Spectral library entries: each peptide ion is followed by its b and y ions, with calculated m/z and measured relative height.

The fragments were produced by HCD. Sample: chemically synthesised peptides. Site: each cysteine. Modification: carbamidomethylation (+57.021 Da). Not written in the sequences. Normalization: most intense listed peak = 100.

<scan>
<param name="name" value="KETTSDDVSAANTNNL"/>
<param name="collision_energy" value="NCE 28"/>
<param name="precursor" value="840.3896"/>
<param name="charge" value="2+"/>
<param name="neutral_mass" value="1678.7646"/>
<peak_mz>132.102 246.145 258.145 359.193 360.188 438.701 460.240 461.235 517.735 547.272 553.254 575.278 610.276 646.315 660.799 662.299 717.353 717.821 774.842 777.326 804.385 876.395 903.453 963.427 1018.480 1034.464 1105.501 1219.544 1220.539 1320.591 1321.587 1434.634</peak_mz>
<ab>2 47 8 14 29 1 13 25 7 8 11 23 10 18 42 22 18 10 40 35 21 100 3 42 1 61 75 31 13 14 4 7</ab>
<assignment>"y1" "y2" "b2" "b3" "y3" "b8(2+)" "b4" "y4" "b10(2+)" "b5" "b11(2+)" "y5" "b12(2+)" "y6" "b13(2+)" "b6" "y7" "b14(2+)" "b15(2+)" "b7" "y8" "b8" "y9" "b9" "y10" "b10" "b11" "b12" "y12" "b13" "y13" "b14"</assignment>
</scan>

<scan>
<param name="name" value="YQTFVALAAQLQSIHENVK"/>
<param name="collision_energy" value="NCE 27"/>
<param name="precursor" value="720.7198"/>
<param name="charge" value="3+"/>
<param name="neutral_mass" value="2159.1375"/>
<peak_mz>147.113 292.129 360.224 393.177 489.267 626.326 633.844 669.362 725.904 761.423 810.957 826.442 884.491 935.015 1067.584 1195.643 1266.680</peak_mz>
<ab>18 88 7 16 11 18 13 18 13 52 30 14 33 100 16 11 14</ab>
<assignment>"y1" "b2" "y3" "b3" "y4" "y5" "y11(2+)" "y12(2+)" "y13(2+)" "y14(2+)" "y15(2+)" "y7" "y16(2+)" "y17(2+)" "y9" "y10" "y11"</assignment>
</scan>

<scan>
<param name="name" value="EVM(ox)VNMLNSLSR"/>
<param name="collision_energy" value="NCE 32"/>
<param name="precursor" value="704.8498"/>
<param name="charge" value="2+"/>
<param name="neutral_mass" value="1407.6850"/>
<peak_mz>175.119 229.118 262.151 375.235 376.154 462.267 475.222 576.310 689.394 720.305 820.435 934.477 947.432 1033.546 1180.581</peak_mz>
<ab>37 30 38 19 53 39 3 76 77 2 51 100 7 43 3</ab>
<assignment>"y1" "b2" "y2" "y3" "b3" "y4" "b4" "y5" "y6" "b6" "y7" "y8" "b8" "y9" "y10"</assignment>
</scan>

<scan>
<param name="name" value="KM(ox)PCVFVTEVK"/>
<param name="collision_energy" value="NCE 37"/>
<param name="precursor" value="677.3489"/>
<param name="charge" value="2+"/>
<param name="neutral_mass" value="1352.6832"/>
<peak_mz>147.113 246.181 276.138 375.224 533.221 539.784 575.340 604.296 632.289 722.408 779.358 821.477 878.426 981.507 1078.560 1108.517</peak_mz>
<ab>83 82 63 13 4 29 38 16 22 47 18 30 5 27 100 7</ab>
<assignment>"y1" "y2" "b2" "y3" "b4" "y9(2+)" "y5" "b10(2+)" "b5" "y6" "b6" "y7" "b7" "y8" "y9" "b9"</assignment>
</scan>

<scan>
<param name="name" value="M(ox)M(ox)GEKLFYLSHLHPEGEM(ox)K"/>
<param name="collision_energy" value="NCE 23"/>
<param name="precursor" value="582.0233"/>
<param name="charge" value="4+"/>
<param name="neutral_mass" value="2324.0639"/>
<peak_mz>147.113 294.148 295.078 353.657 422.187 431.880 435.198 478.729 486.234 516.730 535.257 540.595 547.258 572.952 573.272 590.774 609.237 609.255 647.316 677.672 706.308 722.321 726.683 728.848 741.860 802.382 810.389 858.915 858.924 869.390 1032.453</peak_mz>
<ab>14 27 24 100 6 9 37 8 18 32 29 35 31 19 87 97 8 8 78 75 44 19 15 90 13 40 51 6 6 13 10</ab>
<assignment>"y1" "y2" "b2" "y6(2+)" "y7(2+)" "y11(3+)" "b7(2+)" "y8(2+)" "y12(3+)" "b8(2+)" "y13(3+)" "b13(3+)" "y9(2+)" "y14(3+)" "b9(2+)" "y10(2+)" "b5" "y5" "y11(2+)" "y17(3+)" "y6" "b6" "y18(3+)" "y12(2+)" "b12(2+)" "y13(2+)" "b13(2+)" "b14(2+)" "y14(2+)" "b7" "b8"</assignment>
</scan>

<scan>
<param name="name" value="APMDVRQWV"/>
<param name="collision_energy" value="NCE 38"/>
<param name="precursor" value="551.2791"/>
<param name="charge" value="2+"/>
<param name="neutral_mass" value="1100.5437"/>
<peak_mz>118.086 169.097 304.166 415.165 515.761 588.325 687.394 798.393 802.421 933.461 1030.514</peak_mz>
<ab>7 20 2 2 8 19 100 4 66 87 10</ab>
<assignment>"y1" "b2" "y2" "b4" "y8(2+)" "y4" "y5" "b7" "y6" "y7" "y8"</assignment>
</scan>

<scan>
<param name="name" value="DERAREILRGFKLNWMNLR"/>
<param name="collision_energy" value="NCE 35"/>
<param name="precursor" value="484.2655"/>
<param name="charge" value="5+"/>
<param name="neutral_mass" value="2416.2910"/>
<peak_mz>175.119 201.627 245.077 267.147 288.203 314.662 360.187 379.183 380.548 399.555 401.178 402.246 435.725 448.577 491.276 492.267 528.970 533.286 554.320 566.985 570.318 597.335 611.332 629.011 672.363 672.691 719.366 736.410 849.974</peak_mz>
<ab>20 1 1 2 15 3 2 3 3 1 1 100 2 6 13 3 18 61 1 39 2 1 2 16 1 1 8 1 1</ab>
<assignment>"y1" "y3(2+)" "b2" "y4(2+)" "y2" "b5(2+)" "y5(2+)" "b6(2+)" "b9(3+)" "b10(3+)" "b3" "y3" "b7(2+)" "b11(3+)" "b12(3+)" "b8(2+)" "b13(3+)" "y4" "y13(3+)" "b14(3+)" "b9(2+)" "y14(3+)" "y9(2+)" "b15(3+)" "b11(2+)" "b16(3+)" "y5" "b12(2+)" "b14(2+)"</assignment>
</scan>

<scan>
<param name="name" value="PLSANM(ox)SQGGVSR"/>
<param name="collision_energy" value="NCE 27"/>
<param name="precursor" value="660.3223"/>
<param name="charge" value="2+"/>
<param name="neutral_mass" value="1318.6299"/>
<peak_mz>175.119 211.144 262.151 298.176 369.213 418.241 475.262 483.256 555.254 603.321 611.796 630.292 690.353 837.388 951.431 1022.468 1109.500 1222.584</peak_mz>
<ab>12 63 14 29 11 8 19 9 28 11 15 8 37 21 35 25 100 18</ab>
<assignment>"y1" "b2" "y2" "b3" "b4" "y4" "y5" "b5" "y11(2+)" "y6" "y12(2+)" "b6" "y7" "y8" "y9" "y10" "y11" "y12"</assignment>
</scan>

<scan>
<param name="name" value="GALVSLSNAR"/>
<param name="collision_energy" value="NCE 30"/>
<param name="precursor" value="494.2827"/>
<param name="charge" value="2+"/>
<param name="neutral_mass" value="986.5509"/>
<peak_mz>129.066 175.119 242.150 341.218 360.199 428.250 447.231 560.315 647.347 746.416 859.500</peak_mz>
<ab>5 8 45 4 4 4 17 17 100 36 4</ab>
<assignment>"b2" "y1" "b3" "b4" "y3" "b5" "y4" "y5" "y6" "y7" "y8"</assignment>
</scan>

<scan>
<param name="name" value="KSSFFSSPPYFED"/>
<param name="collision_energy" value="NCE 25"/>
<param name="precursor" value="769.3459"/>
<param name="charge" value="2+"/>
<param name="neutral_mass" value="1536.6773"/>
<peak_mz>134.045 216.134 263.087 303.166 410.156 434.714 450.235 483.240 564.772 573.219 597.303 638.306 670.272 684.335 702.827 767.325 771.367 854.357 868.420 941.389 965.473 1088.457 1128.536 1275.604</peak_mz>
<ab>4 1 28 1 31 6 9 13 10 2 19 26 14 17 21 100 68 13 11 5 5 4 90 57</ab>
<assignment>"y1" "b2" "y2" "b3" "y3" "b8(2+)" "b4" "b9(2+)" "b10(2+)" "y4" "b5" "b11(2+)" "y5" "b6" "b12(2+)" "y6" "b7" "y7" "b8" "y8" "b9" "y9" "b10" "b11"</assignment>
</scan>

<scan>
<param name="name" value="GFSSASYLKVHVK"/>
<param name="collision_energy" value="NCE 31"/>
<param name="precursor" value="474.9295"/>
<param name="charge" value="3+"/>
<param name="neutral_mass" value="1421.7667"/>
<peak_mz>147.113 205.097 246.181 292.129 362.247 383.240 443.779 482.309 487.295 522.814 566.330 609.846 723.488 886.551 973.583 1044.620</peak_mz>
<ab>20 25 16 2 2 11 6 13 13 23 29 100 16 11 15 6</ab>
<assignment>"y1" "b2" "y2" "b3" "y6(2+)" "y3" "y7(2+)" "y4" "y8(2+)" "y9(2+)" "y10(2+)" "y11(2+)" "y6" "y7" "y8" "y9"</assignment>
</scan>

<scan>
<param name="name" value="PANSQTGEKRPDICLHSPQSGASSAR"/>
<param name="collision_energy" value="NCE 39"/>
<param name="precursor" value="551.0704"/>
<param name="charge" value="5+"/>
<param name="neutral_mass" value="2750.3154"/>
<peak_mz>169.097 175.119 246.132 246.156 283.140 333.188 370.172 420.220 430.715 491.257 498.231 518.916 542.760 548.279 602.297 631.307 635.311 641.313 697.855 763.369 777.870 834.412 860.422 947.454</peak_mz>
<ab>48 53 7 18 24 43 21 100 22 41 15 6 5 70 12 9 93 7 6 30 8 13 56 21</ab>
<assignment>"b2" "y1" "y5(2+)" "y2" "b3" "y3" "b4" "y4" "y9(2+)" "y5" "b5" "b14(3+)" "y11(2+)" "y6" "b16(3+)" "b17(3+)" "y7" "b12(2+)" "b13(2+)" "y8" "b14(2+)" "b15(2+)" "y9" "y10"</assignment>
</scan>